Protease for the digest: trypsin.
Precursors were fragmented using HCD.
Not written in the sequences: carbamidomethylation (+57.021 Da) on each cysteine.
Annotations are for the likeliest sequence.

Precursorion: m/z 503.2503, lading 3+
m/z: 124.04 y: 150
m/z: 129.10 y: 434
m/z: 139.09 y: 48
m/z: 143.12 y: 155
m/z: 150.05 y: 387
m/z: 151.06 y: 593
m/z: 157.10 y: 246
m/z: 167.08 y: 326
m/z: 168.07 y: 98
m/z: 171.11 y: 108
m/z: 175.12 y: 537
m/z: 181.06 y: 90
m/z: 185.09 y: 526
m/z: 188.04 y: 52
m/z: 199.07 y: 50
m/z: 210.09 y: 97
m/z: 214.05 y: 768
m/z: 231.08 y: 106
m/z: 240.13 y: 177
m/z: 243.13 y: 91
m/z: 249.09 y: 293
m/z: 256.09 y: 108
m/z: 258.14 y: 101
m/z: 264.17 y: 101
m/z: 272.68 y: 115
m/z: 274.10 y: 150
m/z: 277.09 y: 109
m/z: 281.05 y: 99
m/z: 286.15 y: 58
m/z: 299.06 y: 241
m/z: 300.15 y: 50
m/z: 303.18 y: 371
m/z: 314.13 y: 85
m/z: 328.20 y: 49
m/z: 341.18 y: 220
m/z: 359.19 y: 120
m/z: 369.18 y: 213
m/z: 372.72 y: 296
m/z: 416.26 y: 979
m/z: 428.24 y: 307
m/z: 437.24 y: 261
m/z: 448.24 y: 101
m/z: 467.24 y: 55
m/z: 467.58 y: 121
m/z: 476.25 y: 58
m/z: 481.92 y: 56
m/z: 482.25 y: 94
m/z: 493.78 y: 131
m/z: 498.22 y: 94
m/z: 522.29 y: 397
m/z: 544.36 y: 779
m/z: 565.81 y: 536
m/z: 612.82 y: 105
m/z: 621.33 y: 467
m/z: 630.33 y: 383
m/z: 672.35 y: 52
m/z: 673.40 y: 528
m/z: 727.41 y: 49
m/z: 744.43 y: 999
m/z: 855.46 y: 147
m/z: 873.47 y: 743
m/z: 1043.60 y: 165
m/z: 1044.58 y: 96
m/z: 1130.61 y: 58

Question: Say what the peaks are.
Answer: 175.12 = y1 +R; 303.18 = y2 +Q; 416.26 = y3 +L; 544.36 = y4 +K; 272.68 = y4²⁺; 673.40 = y5 +E; 744.43 = y6 +A; 372.72 = y6²⁺; 873.47 = y7 +E; 437.24 = y7²⁺; 493.78 = y8²⁺ +L; 522.29 = y9²⁺ +G; 1130.61 = y10 +S; 565.81 = y10²⁺; 630.33 = y11²⁺ +E; 249.09 = b2 +TM[Oxidation]; 286.15 = y2-NH3; 264.17 = y4-NH3²⁺; 328.20 = y5-H2O²⁺; 727.41 = y6-NH3; 855.46 = y7-H2O; 428.24 = y7-H2O²⁺; 621.33 = y11-H2O²⁺; 185.09 = b2-CH4SO; 231.08 = b2-H2O; 314.13 = b3-CH4SO; 481.92 = parent-CH4SO³⁺; 143.12 = int GL-CO; 171.11 = int GL; 240.13 = int EK-H2O; 243.13 = int LE; 256.09 = int ESG-H2O; 258.14 = int EK; 274.10 = int ESG; 277.09 = int M[Oxidation]E; 300.15 = int GLE; 482.25 = parent-CH4SO³⁺ iso1

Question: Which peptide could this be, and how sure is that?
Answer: TM[Oxidation]ESGLEAEKLQR
Posterior probability: 0.99

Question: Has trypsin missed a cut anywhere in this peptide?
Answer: Cleavage was missed after K10, for a total of 1.

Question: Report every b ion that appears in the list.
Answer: b2.

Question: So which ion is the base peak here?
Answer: The peak at m/z 744.43 is y6: the last 6 residues (AEKLQR), charge 1+.

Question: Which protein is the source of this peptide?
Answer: Ras association domain-containing protein 8 (RASSF8, Q8NHQ8), residues 267 to 279.